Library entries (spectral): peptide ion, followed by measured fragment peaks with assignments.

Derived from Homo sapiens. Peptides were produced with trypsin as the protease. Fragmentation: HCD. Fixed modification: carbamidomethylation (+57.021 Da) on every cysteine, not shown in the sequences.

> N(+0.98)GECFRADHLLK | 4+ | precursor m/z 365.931
(147.113;100)[y1]  (129.103;97)[y1-H2O]
(424.218;91)  (580.307;89)[y9^2]
(322.915;87)[y10^4]  (159.077;82)
(141.066;81)  (130.087;79)[y1-NH3]
(110.072;70)[Imm-H]  (260.198;62)[y2]
(387.207;58)[y9^3]  (394.169;47)
(449.686;47)  (380.173;44)
(145.061;42)[a2]  (102.056;41)[Imm-E]
(450.714;37)  (500.291;37)[y8^2]
(787.330;36)  (187.072;35)
(650.273;34)  (120.081;29)[Imm-F]
(381.533;29)  (761.305;28)
(435.689;28)  (133.043;27)[Imm-C(cam)]
(255.675;24)[y4^2]  (127.051;24)
(124.040;22)  (173.057;22)[b2]
(333.864;21)[y8^3]  (571.795;19)[y9-NH3^2]
(437.219;19)[int ADHL]  (129.066;18)
(449.228;18)[y11^3]  (506.229;17)
(281.912;17)  (238.083;17)
(373.283;16)[y3]  (426.758;16)[y7^2]
(487.203;16)  (898.361;16)
(627.296;15)  (507.258;15)
(199.180;15)  (490.239;15)[int FRAD]
(473.205;14)  (510.341;14)[y4]
(900.417;13)  (571.298;13)[y9-H2O^2]
(284.840;13)[y7^3]  (370.696;12)
(242.187;12)[y2-H2O]  (418.548;12)
(300.159;12)  (276.005;12)
(103.040;12)  (381.208;11)
(256.093;11)  (251.151;11)
(371.658;11)  (478.195;11)
(418.213;11)  (636.322;10)[y10-H2O^2 iso1]
(244.075;10)  (464.201;10)
(635.824;10)[y10-H2O^2]  (385.657;10)
(314.154;9)  (272.070;9)
(215.983;9)  (458.690;9)
(507.752;9)  (327.860;9)
(516.258;8)  (436.709;8)
(836.338;7)[b7]  (288.124;7)
(305.922;7)  (117.066;7)
(469.190;7)  (443.555;7)
(563.275;7)  (1013.486;7)
(155.045;7)[b2-H2O]  (492.231;7)
(440.682;6)  (116.017;6)
(973.384;6)  (529.743;6)
(128.035;6)  (136.076;6)
(443.227;6)  (236.066;6)
(375.860;6)  (328.417;6)
(562.767;4)  (305.126;4)
(306.015;4)  (304.905;4)
Assignment confidence: near certain

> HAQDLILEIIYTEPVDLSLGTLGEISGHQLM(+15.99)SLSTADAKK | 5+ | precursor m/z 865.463
(920.492;100)[b8]  (928.832;68)[y27^3]
(1033.576;62)[b9]  (678.362;54)[b6]
(460.749;43)[b8^2]  (1080.561;42)[y21^2]
(517.293;41)[b9^2]  (944.983;35)[y18^2]
(1180.626;35)[y11]  (1392.736;29)[y27^2]
(312.158;25)[int PVD]  (1137.105;24)[y22^2]
(791.449;24)[b7]  (396.228;21)[b7^2]
(1294.669;20)[y25^2]  (1146.669;20)[b10]
(565.275;18)[b5]  (573.835;15)[b10^2]
(247.109;14)[int YT-H2O]  (136.077;14)[Imm-Y]
(1001.527;14)[y19^2]  (1237.167;14)[y24^2]
(243.137;13)[int LE]  (965.844;13)
(795.411;13)[y15^2]  (922.812;13)
(1060.212;13)  (923.503;12)
(169.136;11)[int PV-CO]  (1052.051;11)[y20^2]
(425.242;11)[int PVDL]  (376.153;10)[int YTE-H2O]
(912.989;10)[y18-CH4SO^2]  (346.247;10)[y3]
(1148.630;9)  (851.952;9)[y16^2]
(1360.736;8)[y27-CH4SO^2]  (1048.559;8)[b29^3]
(423.190;8)  (231.099;8)[int TE]
(1071.544;7)[y21-H2O^2]  (1171.601;7)
(494.265;7)  (512.276;7)[int PVDLS]
(907.482;7)  (1457.751;7)
(720.395;7)[y7]  (971.836;7)[y28^3]
(705.886;7)[b12^2]  (197.130;7)[int PV]
(360.194;7)[int IYT-H2O]  (972.504;6)
(129.104;6)[y1-H2O]  (696.880;6)[b12-H2O^2]
(916.477;6)[y17^2]  (1344.214;4)[y26^2]
(339.685;4)[b6^2]  (265.120;4)[int YT]
(1139.603;4)  (249.161;3)[int IY-CO]
(3838.636;3)  (1285.670;3)[y25-H2O^2]
(1005.564;3)  (1059.875;3)[y30^3]
(452.192;3)[b4]  (1067.567;3)
(356.221;3)[int ILE]  (751.888;3)[y14^2]
(633.356;3)[y6]  (394.165;3)[int YTE]
(537.281;3)[a5]  (1053.873;3)
(4037.519;3)  (1138.625;3)
(1054.220;3)  (1091.915;3)
(818.418;3)  (1621.913;3)
(503.293;3)  (378.207;3)[int IYT]
(1345.195;3)  (2222.453;3)
(227.178;3)[int LI]  (1128.604;3)
(855.083;3)  (215.141;3)[int TL]
(298.143;2)  (859.965;2)[b15-NH3^2]
(532.313;2)[y5]  (277.157;2)[int IY]
(536.272;2)  (761.412;2)[b13-H2O^2]
(781.409;2)  (203.106;2)[int TE-CO]
(765.423;2)  (275.210;2)[y2]
(397.246;2)  (489.239;2)
(661.337;2)[b6-NH3]  (793.434;2)
Assignment confidence: near certain

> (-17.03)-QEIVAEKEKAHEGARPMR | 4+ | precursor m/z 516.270
(129.103;100)  (135.123;91)
(537.280;79)[y14^3]  (120.081;56)
(518.012;44)  (570.302;41)[y15^3]
(175.119;35)[y1]  (110.072;33)[Imm-H]
(153.133;30)  (507.276;29)
(513.304;29)  (514.615;27)
(641.326;26)[y11^2]  (147.113;24)
(173.129;24)  (512.758;21)[y9^2]
(576.807;21)[y10^2]  (547.278;20)
(136.076;19)  (452.239;19)
(201.124;18)  (130.087;17)
(354.168;16)[b3]  (470.584;16)[y12^3]
(104.071;16)  (769.454;15)
(143.118;15)  (102.055;15)[Imm-E]
(136.106;14)  (477.240;14)[y8^2]
(507.594;13)  (185.165;13)
(104.053;13)[Imm-M]  (452.494;13)
(607.998;13)[y16^3]  (215.139;12)
(101.072;12)[Imm-Q]  (705.378;12)[y12^2]
(240.134;12)  (112.088;12)[Imm-R-NH3]
(171.113;12)  (173.092;11)
(115.087;11)  (546.984;11)
(344.191;11)[y6^2]  (599.858;11)
(187.144;11)  (512.266;10)
(511.274;10)  (506.309;10)
(485.287;9)  (221.128;9)
(241.082;9)[b2]  (498.767;9)
(199.181;9)  (427.978;9)[y15^4]
(216.098;9)  (494.275;8)
(403.212;8)[y3]  (326.171;8)[a3]
(501.279;8)  (229.093;8)
(444.254;8)  (610.310;8)
(857.451;8)  (198.087;8)
(226.155;8)  (588.634;8)
(475.262;8)  (157.134;7)
(675.352;7)  (159.092;7)
(217.137;7)  (761.923;7)
(185.092;7)  (252.150;7)
(514.273;7)  (548.293;7)
(632.323;7)[y11-H2O^2]  (531.276;7)
(511.904;7)  (585.318;7)
(513.931;7)  (541.309;7)
(240.098;7)  (497.275;7)
(152.057;7)  (143.082;6)
(895.522;6)  (653.357;6)
(555.286;6)  (448.730;6)
(637.339;6)  (428.228;6)[y15^4 iso1]
(158.092;6)[y1-NH3]  (212.067;6)
(605.323;6)  (458.221;6)[int AEKE]
(496.274;6)  (686.362;6)
Assignment confidence: near certain